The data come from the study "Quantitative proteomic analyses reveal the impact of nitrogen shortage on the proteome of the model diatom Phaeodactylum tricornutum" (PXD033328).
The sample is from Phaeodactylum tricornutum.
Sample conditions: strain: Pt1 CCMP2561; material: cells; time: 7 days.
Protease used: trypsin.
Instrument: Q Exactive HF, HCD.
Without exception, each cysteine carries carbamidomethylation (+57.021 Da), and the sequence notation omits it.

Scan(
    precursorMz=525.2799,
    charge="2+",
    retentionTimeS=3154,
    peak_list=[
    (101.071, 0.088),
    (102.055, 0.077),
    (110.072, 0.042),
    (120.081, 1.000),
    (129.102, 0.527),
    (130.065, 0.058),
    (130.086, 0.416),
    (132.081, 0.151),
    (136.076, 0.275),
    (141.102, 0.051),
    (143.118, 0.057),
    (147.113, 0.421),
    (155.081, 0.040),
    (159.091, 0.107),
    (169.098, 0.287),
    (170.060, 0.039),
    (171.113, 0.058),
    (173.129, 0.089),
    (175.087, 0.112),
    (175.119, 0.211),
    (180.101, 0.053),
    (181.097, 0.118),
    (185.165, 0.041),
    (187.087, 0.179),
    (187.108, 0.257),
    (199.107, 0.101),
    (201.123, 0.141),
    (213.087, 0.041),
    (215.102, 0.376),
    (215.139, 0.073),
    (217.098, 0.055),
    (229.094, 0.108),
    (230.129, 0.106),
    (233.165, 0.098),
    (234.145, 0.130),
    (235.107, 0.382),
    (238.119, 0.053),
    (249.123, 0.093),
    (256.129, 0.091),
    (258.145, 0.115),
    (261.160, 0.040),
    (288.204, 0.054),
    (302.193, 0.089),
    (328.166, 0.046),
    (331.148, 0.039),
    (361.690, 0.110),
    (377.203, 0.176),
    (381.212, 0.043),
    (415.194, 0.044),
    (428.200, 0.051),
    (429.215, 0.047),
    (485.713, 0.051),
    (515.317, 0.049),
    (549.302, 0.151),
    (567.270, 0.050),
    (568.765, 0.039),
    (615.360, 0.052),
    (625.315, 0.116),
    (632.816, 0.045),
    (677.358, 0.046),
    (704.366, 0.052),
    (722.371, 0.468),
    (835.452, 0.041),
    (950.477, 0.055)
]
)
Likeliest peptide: VDLPTFTEK
Est. probability: 0.99
Chemical formula: C48H76N10O16
Intensity explained: 53%
Backbone bonds with an ion: 6 of 8
Source protein: Pyruvate kinase (PK3, Q2TSW8)
Peaks accounted for: 102.055 (imm E), 120.081 (imm F), 129.102 (y1-H2O), 130.086 (y1-NH3), 147.113 (y1), 171.113 (internal-PT-CO), 181.097 (internal-PT-H2O), 187.108 (a2), 199.107 (internal-PT), 215.102 (b2), 249.123 (internal-TF), 258.145 (y2-H2O), 361.690 (y6^2+), 377.203 (y3), 625.315 (y5), 704.366 (y6-H2O), 722.371 (y6), 835.452 (y7), 950.477 (y8)